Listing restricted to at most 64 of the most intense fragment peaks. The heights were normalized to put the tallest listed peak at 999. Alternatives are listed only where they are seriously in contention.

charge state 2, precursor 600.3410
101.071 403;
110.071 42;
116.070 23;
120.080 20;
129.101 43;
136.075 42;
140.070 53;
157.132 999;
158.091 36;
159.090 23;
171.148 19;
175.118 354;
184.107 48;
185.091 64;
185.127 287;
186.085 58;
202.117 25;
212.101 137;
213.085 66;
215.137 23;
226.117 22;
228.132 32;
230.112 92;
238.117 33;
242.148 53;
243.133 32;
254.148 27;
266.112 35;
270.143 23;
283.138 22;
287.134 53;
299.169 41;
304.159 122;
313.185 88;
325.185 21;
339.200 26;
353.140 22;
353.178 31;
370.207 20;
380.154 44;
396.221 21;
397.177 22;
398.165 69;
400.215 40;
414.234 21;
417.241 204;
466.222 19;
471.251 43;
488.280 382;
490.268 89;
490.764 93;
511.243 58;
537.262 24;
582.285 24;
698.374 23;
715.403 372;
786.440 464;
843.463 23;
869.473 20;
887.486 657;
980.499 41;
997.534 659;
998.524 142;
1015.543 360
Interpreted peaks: y(1) +R (175.118); y(2) +E (304.159); y(3) +L (417.241); y(4) +A (488.280); y(6) +NL (715.403); y(7) +A (786.440); y(8) +T (887.486); y(9) +Q (1015.543); b(2) +AI (185.127); b(3) +Q (313.185); b(4) +T (414.234); y(1)-NH3 (158.091); y(2)-NH3 (287.134); y(3)-NH3 (400.215); y(4)-NH3 (471.251); y(6)-NH3 (698.374); y(8)-H2O (869.473); y(9)-H2O (997.534); y(9)-NH3 (998.524); b(4)-H2O (396.221); b(6)-NH3 (582.285); a(2) (157.132); int(AN) (186.085); int(QT-CO) (202.117); int(QT-H2O) (212.101); int(LE-CO) (215.137); int(NL) (228.132); int(QT) (230.112); int(IQ) (242.148); int(LE) (243.133); int(ANL) (299.169); int(ANLA) (370.207); Q immonium (101.071)
Candidates, best first:
  AIQTANLALER 99%
Modified residues: none | Elemental formula: C51H90N16O17 | Monoisotopic mass: 1198.6670 Da | Precursor mass error: +0.4 ppm | Bonds covered: 8 of 10 | Observed mass: 1198.667 Da | Residues whose order the peaks leave open: A1-I2, N6-L7

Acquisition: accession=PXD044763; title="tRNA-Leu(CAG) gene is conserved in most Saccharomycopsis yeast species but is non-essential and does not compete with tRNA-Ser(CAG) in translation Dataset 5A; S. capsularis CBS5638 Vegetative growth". Source species: Saccharomycopsis capsularis. Cells scraped from YPD agar; Preomics iST lysis, LysC/trypsin digestion, with or without iST column fractionation; C18 nanoLC (60 or 180 min gradient) on Q Exactive, data-dependent top-12 HCD. The sample: strain: CBS5638; material: cells; time: 3 days (vegetative growth); medium: YPD agar. Protease used: trypsin. The data come from Q Exactive. Peaks come from MaxQuant's processed lists, in which most multiply charged fragments are given as 1+.